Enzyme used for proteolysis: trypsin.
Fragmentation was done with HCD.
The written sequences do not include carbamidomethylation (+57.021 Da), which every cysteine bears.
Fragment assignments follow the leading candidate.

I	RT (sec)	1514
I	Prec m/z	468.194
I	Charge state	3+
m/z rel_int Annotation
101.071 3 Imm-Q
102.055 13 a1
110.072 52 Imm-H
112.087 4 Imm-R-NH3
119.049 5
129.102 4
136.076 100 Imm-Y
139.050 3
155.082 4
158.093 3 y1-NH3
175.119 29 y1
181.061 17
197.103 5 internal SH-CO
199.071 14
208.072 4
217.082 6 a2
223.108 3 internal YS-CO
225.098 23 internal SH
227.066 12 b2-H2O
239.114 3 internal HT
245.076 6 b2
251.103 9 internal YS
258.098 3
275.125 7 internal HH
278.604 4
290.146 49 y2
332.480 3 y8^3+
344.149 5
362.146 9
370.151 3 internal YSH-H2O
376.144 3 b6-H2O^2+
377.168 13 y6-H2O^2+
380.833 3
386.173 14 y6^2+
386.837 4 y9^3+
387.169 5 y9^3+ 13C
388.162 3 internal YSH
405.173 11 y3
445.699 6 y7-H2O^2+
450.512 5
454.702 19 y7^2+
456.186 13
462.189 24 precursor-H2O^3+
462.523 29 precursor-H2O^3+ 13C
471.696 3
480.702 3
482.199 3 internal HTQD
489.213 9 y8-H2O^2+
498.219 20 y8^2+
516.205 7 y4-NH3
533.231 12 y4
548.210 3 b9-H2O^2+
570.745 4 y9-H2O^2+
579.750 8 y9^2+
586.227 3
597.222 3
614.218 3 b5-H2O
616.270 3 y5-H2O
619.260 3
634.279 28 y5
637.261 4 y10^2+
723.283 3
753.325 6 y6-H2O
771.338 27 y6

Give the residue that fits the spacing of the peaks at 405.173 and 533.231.
The separation is 128.058, consistent with glutamine (Q) at residue mass 128.059.

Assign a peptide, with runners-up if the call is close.
  EN[+0.9840]YSHHTQDDR - 99%